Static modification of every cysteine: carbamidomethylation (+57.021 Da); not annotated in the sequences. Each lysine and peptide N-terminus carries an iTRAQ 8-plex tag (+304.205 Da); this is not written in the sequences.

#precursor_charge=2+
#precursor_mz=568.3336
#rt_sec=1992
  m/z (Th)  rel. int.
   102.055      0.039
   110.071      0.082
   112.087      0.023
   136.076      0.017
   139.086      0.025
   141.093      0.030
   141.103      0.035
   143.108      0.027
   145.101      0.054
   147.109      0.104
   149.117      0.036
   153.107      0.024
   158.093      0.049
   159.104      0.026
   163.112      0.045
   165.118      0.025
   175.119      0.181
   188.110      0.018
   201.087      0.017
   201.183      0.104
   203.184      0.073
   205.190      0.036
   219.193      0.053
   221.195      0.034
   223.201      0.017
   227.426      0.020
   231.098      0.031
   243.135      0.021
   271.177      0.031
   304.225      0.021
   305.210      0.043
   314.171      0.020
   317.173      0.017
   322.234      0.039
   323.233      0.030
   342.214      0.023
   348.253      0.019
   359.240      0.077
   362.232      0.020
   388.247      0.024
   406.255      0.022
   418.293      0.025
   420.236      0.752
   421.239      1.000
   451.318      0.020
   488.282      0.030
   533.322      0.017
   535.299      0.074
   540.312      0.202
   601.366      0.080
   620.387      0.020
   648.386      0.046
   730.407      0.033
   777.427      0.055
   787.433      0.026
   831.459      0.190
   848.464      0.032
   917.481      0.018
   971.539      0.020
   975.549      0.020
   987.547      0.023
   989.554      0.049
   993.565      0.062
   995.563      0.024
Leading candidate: TELEALR (confidence 55%); else TELEAIR (confidence 30%); else TEIEALR (confidence 15%)
I/L variants: identical fragment masses.
Measured neutral mass: 1134.653 Da
Fragment ions, assuming the first: {"175.12": "y1", "601.37": "y5", "359.24": "y3", "535.30": "b2", "777.43": "b4", "158.09": "y1-NH3", "648.39": "b3", "305.21": "intact tag", "102.06": "E immonium", "730.41": "y6", "848.46": "b5", "271.18": "y2-NH3", "488.28": "y4", "112.09": "R-NH3 immonium", "342.21": "y3-NH3", "406.26": "b1", "620.39": "a3"}

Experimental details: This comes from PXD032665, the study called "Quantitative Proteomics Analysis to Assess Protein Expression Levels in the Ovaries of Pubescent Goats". Organism(s): Capra hircus. Recorded for this sample: strain: Anhui white goat; material: ovary; itraq mix: prepubertal and pubertal ovaries. Protease used: trypsin. MS instrument: Q Exactive HF.